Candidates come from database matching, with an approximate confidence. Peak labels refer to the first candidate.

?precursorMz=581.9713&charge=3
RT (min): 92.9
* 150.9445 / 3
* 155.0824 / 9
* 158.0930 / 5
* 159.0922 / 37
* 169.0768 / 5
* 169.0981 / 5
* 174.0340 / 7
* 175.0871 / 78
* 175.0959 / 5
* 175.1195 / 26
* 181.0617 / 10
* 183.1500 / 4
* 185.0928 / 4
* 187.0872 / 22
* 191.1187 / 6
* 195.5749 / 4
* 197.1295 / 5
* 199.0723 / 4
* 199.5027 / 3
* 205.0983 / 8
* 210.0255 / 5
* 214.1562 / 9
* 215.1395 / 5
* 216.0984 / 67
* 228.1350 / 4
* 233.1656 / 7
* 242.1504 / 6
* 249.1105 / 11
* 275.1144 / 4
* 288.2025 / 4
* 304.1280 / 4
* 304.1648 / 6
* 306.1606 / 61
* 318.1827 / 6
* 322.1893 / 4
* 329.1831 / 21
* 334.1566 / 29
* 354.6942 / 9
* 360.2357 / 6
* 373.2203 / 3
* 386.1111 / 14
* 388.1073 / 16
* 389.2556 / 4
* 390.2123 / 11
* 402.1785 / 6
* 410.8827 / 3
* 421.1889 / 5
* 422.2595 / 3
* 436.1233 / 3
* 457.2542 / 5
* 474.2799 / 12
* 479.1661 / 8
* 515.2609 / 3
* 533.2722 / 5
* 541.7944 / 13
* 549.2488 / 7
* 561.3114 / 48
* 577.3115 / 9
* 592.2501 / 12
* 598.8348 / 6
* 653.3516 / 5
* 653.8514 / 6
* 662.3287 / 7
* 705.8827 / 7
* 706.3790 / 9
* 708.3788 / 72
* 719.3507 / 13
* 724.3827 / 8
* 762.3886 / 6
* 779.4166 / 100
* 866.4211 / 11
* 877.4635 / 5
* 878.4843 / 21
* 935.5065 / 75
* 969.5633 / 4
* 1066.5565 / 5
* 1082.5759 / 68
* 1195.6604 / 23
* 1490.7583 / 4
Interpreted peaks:
  158.0930 y1-NH3
  159.0922 W immonium
  175.1195 y1
  205.0983 FG internal
  214.1562 QI-CO internal
  216.0984 SQ internal
  228.1350 GVA internal
  242.1504 QI internal
  304.1648 FGV internal
  306.1606 a2
  318.1827 IFG internal
  329.1831 SQI internal
  334.1566 b2
  354.6942 y5++
  360.2357 y2
  390.2123 y6++
  402.1785 WSQ internal
  421.1889 b3
  457.2542 y3-NH3
  474.2799 y3
  515.2609 WSQI internal
  541.7944 y9++
  549.2488 b4
  561.3114 y4
  653.3516 y11-H2O++
  653.8514 y11-NH3++
  662.3287 b5
  705.8827 y12++
  706.3790 y12++ 13C
  708.3788 y5
  762.3886 y6-NH3
  779.4166 y6
  866.4211 b7
  878.4843 y7
  935.5065 y8
  1082.5759 y9
  1195.6604 y10
Rank 1: FWSQIFGVAFSNK(cam)R [0.90]
Calculated mass: 1742.8893 Da | Mass error: +1.6 ppm | Matched intensity: 70% | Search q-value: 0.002 | From protein: Photosystem II D2 protein (psbD, P06007) | Location: 252-265 | Precursor neutral mass: 1742.892 Da

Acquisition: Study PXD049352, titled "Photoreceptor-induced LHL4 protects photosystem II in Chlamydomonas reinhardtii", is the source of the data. The analysed material came from Chlamydomonas reinhardtii. Digested with trypsin. Acquired on Orbitrap Exploris 480.